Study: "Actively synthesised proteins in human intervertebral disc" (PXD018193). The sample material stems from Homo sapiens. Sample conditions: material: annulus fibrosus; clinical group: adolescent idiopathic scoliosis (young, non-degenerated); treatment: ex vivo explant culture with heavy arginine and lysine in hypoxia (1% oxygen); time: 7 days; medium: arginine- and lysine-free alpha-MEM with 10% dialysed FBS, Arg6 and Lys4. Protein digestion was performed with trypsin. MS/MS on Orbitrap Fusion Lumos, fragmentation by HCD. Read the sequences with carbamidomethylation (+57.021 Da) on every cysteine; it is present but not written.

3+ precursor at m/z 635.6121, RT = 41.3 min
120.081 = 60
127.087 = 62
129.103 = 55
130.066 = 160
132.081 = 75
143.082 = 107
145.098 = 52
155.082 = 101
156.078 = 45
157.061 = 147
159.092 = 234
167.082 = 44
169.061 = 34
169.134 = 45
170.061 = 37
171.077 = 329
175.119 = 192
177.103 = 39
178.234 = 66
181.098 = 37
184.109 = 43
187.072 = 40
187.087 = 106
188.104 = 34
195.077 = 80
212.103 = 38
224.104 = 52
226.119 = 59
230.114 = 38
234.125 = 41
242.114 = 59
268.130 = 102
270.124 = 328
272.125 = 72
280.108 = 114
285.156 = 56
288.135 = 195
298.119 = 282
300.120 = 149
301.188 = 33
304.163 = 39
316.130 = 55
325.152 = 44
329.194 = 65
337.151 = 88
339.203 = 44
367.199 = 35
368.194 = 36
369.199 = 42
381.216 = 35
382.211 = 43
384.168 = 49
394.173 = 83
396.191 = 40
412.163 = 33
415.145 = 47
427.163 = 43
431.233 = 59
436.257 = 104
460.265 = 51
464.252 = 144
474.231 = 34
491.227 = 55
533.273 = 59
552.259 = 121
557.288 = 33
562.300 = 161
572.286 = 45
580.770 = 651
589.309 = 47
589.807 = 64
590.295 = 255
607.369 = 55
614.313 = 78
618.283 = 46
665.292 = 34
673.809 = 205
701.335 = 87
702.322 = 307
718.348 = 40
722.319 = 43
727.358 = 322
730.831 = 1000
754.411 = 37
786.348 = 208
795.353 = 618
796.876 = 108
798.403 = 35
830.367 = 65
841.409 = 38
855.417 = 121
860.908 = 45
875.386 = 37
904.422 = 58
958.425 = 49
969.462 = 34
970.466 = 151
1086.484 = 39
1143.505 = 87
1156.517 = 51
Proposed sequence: EWEGGWGGAQEEERER (prob. 99%)
Calculated mass: 1903.8085 Da; Precursor error: +3.1 ppm; Matched intensity: 44%; Bonds covered: 11 of 15; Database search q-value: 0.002; Measured neutral mass: 1903.814 Da
Ions assigned: 159.092 [immonium W], 169.061 [int. EG-H2O], 175.119 [y1], 187.072 [int. EG], 288.135 [a2], 298.119 [b2-H2O], 304.163 [y2], 316.130 [b2], 427.163 [b3-H2O], 460.265 [y3], 552.259 [y9++], 580.770 [y10++], 589.309 [y4], 665.292 [y11-NH3++], 673.809 [y11++], 702.322 [y12++], 718.348 [y5], 722.319 [y13-NH3++], 730.831 [y13++], 786.348 [y14-H2O++], 795.353 [y14++], 830.367 [y6-NH3], 958.425 [y7-NH3], 1086.484 [y9-NH3], 1143.505 [y10-NH3]